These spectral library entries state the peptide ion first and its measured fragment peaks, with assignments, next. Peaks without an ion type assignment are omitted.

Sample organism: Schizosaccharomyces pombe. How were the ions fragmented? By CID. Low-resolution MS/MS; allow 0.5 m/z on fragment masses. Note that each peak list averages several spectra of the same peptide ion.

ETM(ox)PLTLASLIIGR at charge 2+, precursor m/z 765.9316
232.10 = 13 "y2"
345.30 = 30 "y3"
360.20 = 15 "b3-H2O"
458.30 = 48 "y4"
570.30 = 19 "b5-H2O"
571.40 = 15 "y5"
577.40 = 19 "y11++"
651.00 = 19 "y12++"
658.50 = 43 "y6"
671.30 = 17 "b6-H2O"
729.40 = 69 "y7"
730.50 = 18 "y7 isotope"
842.60 = 37 "y8"
855.40 = 38 "b8-H2O"
942.40 = 12 "b9-H2O"
943.60 = 56 "y9"
1038.70 = 13 "y10-H2O"
1055.50 = 15 "b10-H2O"
1153.70 = 100 "y11"
1154.70 = 11 "y11 isotope"
1299.70 = 14 "b12"
Probability: 0.99